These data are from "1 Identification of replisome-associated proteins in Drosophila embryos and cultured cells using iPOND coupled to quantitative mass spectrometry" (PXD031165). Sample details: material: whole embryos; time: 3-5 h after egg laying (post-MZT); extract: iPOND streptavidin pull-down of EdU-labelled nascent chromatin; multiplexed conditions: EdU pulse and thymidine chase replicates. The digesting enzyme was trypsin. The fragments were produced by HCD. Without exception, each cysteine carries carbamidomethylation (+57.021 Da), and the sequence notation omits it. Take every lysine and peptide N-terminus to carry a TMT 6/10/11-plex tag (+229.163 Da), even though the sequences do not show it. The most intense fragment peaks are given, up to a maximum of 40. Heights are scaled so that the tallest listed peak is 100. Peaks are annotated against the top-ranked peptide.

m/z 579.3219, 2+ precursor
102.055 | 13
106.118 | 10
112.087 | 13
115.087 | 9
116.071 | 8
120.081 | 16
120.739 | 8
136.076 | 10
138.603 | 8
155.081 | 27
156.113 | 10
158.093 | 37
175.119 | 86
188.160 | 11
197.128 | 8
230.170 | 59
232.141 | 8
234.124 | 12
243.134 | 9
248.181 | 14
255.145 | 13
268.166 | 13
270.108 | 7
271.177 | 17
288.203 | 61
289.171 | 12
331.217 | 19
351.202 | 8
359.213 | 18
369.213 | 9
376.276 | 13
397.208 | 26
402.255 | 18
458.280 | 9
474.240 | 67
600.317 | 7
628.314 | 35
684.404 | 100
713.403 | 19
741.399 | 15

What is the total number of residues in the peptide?
8 residues long.

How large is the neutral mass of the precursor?
1156.629 Da, calculated as (m/z − 1.00728) × 2.

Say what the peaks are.
y_1 +R (175.119) | y_2 +L (288.203) | y_6 (684.404) | b_1 +E (359.213) | b_2 +D (474.240) | b_4 +PG (628.314) | b_5 +L (741.399) | y_1-NH3 (158.093) | y_2-NH3 (271.177) | a_1 (331.217) | a_4 (600.317) | a_5 (713.403) | internal PG (155.081) | internal LE (243.134) | internal PGL (268.166) | internal DPG (270.108) | internal PGLE (397.208) | immonium E (102.055) | immonium R-NH3 (112.087) | whole tag (230.170)

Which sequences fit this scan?
EDPGLELR
Estimated confidence: 99%
Other candidates: none in contention

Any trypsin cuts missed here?
Missed sites: 0.

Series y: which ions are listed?
y1, y2 and y6.

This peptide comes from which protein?
ATP-dependent chromatin assembly factor large subunit (Acf, Q9V9T4), residues 496 to 503.

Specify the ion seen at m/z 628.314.
m/z 628.314 = b_4; the first 4 residues (EDPG), charge 1+.